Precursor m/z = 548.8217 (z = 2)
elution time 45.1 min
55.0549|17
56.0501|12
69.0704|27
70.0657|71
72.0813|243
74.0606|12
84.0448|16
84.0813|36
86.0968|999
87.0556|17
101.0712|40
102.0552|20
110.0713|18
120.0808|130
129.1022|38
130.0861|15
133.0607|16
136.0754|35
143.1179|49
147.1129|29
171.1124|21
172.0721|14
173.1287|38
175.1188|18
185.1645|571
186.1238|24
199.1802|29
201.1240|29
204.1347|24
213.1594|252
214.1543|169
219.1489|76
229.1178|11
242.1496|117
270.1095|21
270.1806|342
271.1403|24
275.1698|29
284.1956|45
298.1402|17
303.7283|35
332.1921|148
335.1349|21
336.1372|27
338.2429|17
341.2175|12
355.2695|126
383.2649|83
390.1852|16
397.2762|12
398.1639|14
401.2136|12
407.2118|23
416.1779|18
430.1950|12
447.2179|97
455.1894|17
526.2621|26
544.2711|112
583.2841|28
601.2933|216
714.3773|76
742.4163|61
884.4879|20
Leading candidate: IVGLIGPN(+0.98)GAGK (confidence 99%)
Mods: deamidation on N8
Precursor error: +0.0 ppm
Cleavages seen: 10 of 11
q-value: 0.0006
Protein: ABC transporter ATP-binding protein (FTRO_0070210, A0A3F3HC81)
Location: 31-42
Taxon: Fructobacillus tropaeoli
Measured neutral mass: 1095.629 Da
What each peak is: 147.1129 = y1, 204.1347 = y2, 275.1698 = y3, 332.1921 = y4, 447.2179 = y5, 544.2711 = y6, 601.2933 = y7, 714.3773 = y8, 884.4879 = y10, 213.1594 = b2, 270.1806 = b3, 383.2649 = b4, 129.1022 = y1-H2O, 130.0861 = y1-NH3, 186.1238 = y2-H2O, 430.1950 = y5-NH3, 185.1645 = a2, 355.2695 = a4, 143.1179 = internal GL-CO, 171.1124 = internal GL, 270.1095 = internal GPN(+0.98), 284.1956 = internal GLI, 341.2175 = internal GLIG, 398.1639 = internal PN(+0.98)GAG, 70.0657 = immonium P, 72.0813 = immonium V, 84.0813 = immonium K-NH3, 86.0968 = immonium L/I

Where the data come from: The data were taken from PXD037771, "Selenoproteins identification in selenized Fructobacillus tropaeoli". Organism of origin: Fructobacillus tropaeoli. Cell-free extract separated by SEC (Superdex 200) with ICP-MS detection of Se; main peak collected, reduced (DTT), alkylated (iodoacetamide), trypsin digested on filter; nanoLC C18 90 min gradient, Q Exactive HF MS/MS. Sample conditions: strain: CRL 2034; material: cell-free extract; medium: MRSf; time: 24 h growth; extract: size-exclusion chromatography selenium peak fraction, trypsin digest. Proteolysis was carried out with trypsin. MS2 spectra: HCD, acquired on Q Exactive HF.